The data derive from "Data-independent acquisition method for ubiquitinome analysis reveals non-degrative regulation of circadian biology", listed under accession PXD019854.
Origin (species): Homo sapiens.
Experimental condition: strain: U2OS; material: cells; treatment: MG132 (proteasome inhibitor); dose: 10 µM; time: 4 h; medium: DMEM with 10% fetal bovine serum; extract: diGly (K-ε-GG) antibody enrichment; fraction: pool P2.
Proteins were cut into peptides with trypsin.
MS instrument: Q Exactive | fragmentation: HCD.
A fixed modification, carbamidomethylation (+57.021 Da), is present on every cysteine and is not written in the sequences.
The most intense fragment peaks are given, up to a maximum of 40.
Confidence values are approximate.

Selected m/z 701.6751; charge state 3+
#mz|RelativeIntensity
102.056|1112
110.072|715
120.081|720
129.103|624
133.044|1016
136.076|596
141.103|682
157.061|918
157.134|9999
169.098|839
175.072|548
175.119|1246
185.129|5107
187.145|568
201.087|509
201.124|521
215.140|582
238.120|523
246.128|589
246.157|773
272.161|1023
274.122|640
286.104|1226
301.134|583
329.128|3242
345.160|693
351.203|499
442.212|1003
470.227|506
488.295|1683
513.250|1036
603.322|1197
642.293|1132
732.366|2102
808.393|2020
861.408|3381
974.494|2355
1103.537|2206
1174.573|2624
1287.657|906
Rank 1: ALSSEPACLAEIEEDK[GG]AR 99%
Precursor error: +4.0 ppm
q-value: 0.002
Protein: DNA-dependent protein kinase catalytic subunit (PRKDC, P78527)
Residues whose order the peaks leave open: A1-L2, S4-E5, P6-C8
Peaks accounted for:
| m/z | ion |
|---|---|
| 175.119 | y1 |
| 246.157 | y2 |
| 488.295 | y3 |
| 603.322 | y4 |
| 732.366 | y5 |
| 861.408 | y6 |
| 974.494 | y7 |
| 1103.537 | y8 |
| 1174.573 | y9 |
| 1287.657 | y10 |
| 808.393 | y13^2+ |
| 185.129 | b2 |
| 272.161 | b3 |
| 470.227 | b5-18 |
| 157.134 | a2 |
| 141.103 | PA-28 internal |
| 157.061 | SS-18 internal |
| 169.098 | PA internal |
| 175.072 | SS internal |
| 201.087 | AE internal |
| 201.124 | LS internal |
| 246.128 | CL-28 internal |
| 274.122 | CL internal |
| 329.128 | PAC internal |
| 345.160 | ACL internal |
| 442.212 | PACL internal |
| 513.250 | PACLA internal |
| 642.293 | PACLAE internal |
| 102.056 | Imm-E |
| 133.044 | Imm-C(cam) |